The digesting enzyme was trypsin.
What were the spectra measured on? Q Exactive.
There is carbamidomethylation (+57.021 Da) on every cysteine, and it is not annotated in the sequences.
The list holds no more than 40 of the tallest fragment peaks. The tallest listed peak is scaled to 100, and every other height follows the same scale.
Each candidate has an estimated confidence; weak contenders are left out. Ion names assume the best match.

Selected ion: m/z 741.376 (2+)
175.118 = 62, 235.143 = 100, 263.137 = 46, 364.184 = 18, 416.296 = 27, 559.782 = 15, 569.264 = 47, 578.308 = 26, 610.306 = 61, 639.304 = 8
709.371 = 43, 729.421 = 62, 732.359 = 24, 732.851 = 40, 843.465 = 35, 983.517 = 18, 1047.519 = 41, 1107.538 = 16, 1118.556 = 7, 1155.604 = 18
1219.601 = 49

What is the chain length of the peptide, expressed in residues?
Residue count: 13.

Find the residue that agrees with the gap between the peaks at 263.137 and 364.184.
Between the peaks lies a gap of 101.047, matching threonine (T), for which the residue mass is 101.048.

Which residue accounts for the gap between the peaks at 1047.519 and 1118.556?
They sit 71.037 apart, and that matches alanine (A) (residue mass 71.037).

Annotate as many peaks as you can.
175.118 -> y1, 416.296 -> y3, 729.421 -> y6, 843.465 -> y7, 1047.519 -> y9, 1118.556 -> y10, 559.782 -> y10 2+, 1219.601 -> y11, 610.306 -> y11 2+, 263.137 -> b2, 364.184 -> b3, 983.517 -> y9-CH4SO, 1155.604 -> y11-CH4SO, 578.308 -> y11-CH4SO 2+, 235.143 -> a2, 709.371 -> prec-CH4SO 2+, 732.359 -> prec-H2O 2+, 732.851 -> prec-NH3 2+

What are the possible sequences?
YVTAGM(+15.99)NPTDLKR
P(correct): 0.99
Competing matches: none in contention

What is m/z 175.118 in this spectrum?
The peak at m/z 175.118 is the ion y1, which here means the last residue (R), charge 1+.

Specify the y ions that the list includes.
y1, y3, y6, y7, y9, y10 and y11.

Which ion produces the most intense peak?
The peak at m/z 235.143 is the ion a2, which here means the first 2 residues (YV), charge 1+, minus CO.

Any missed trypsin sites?
1 found, after K12.